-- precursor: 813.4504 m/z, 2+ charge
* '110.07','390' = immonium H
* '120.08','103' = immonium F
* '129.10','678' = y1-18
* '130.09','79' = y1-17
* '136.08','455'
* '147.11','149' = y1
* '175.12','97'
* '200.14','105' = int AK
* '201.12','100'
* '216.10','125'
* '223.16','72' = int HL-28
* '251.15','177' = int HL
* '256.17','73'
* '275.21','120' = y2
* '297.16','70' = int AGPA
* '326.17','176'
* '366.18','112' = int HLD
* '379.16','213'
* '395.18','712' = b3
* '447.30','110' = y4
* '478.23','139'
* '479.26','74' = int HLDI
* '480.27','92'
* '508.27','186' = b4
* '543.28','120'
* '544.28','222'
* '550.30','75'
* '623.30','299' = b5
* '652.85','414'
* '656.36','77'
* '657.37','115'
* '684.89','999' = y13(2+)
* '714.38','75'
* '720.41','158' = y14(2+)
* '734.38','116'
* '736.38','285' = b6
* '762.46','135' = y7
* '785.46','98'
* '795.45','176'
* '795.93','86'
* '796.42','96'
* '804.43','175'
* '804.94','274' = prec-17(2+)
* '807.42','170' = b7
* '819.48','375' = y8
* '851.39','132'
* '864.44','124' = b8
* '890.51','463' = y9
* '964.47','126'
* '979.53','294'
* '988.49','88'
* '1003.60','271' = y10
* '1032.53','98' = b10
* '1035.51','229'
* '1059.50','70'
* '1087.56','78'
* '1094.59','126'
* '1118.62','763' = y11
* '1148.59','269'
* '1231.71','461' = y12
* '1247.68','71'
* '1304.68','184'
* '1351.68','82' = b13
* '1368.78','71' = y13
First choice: WAHLDIAGPAFTAKK (high, 99%)
Mods: none
Elemental formula: C77H116N20O19
Calculated monoisotopic mass: 1624.8726 Da
Mass error: +8.4 ppm
Matched intensity: 62%
Backbone bonds with an ion: 12 of 14
Protein match: Probable cytosol aminopeptidase (pepA, Q72F03)
Position in protein: 466-480
Organism: Nitratidesulfovibrio vulgaris
Neutral mass: 1624.886 Da

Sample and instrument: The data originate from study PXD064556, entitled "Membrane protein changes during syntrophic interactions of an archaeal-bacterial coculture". Organisms in this study: Nitratidesulfovibrio vulgaris str. Hildenborough and Methanococcus maripaludis S2. Experimental condition: material: whole cells; medium: CCMA medium, anaerobic, 37 °C; time: stationary phase. Enzyme used for proteolysis: trypsin. The mass spectrometer used was Orbitrap Exploris 480, with HCD as the fragmentation method.